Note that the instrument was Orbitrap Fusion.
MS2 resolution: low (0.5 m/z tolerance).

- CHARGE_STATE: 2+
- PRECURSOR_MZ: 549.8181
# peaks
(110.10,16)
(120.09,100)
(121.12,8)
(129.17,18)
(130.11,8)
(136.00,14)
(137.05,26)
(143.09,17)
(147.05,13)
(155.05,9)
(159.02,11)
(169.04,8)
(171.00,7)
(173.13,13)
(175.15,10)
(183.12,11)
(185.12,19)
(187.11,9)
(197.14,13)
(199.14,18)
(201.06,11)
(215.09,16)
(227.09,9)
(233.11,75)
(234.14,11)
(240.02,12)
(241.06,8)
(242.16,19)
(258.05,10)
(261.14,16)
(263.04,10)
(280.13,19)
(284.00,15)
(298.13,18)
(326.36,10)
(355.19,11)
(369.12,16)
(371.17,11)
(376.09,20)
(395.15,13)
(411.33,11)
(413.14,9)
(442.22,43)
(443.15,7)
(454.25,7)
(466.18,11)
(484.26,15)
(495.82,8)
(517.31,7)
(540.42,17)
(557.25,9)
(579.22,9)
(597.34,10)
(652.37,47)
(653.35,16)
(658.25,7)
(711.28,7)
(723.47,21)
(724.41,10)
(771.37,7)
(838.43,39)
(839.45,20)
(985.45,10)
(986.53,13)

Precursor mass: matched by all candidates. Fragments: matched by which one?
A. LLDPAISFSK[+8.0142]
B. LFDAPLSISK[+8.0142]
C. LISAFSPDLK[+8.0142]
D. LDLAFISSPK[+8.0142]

B, LFDAPLSISK[+8.0142]. b and y ions that find a matching peak: 4 for A, 11 for B, 4 for C and 3 for D.

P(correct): 0.99
Assignments:
- y1 +K[+8.0142], 155.05
- y2 +S, 242.16
- y3 +I, 355.19
- y4 +S, 442.22
- y6 +PL, 652.37
- y7 +A, 723.47
- y8 +D, 838.43
- y9 +F, 985.45
- b2 +LF, 261.14
- b3 +D, 376.09
- y1-18, 137.05
- a2, 233.11
- F immonium, 120.09
- y4 13C, 443.15
- y6 13C, 653.35
- y7 13C, 724.41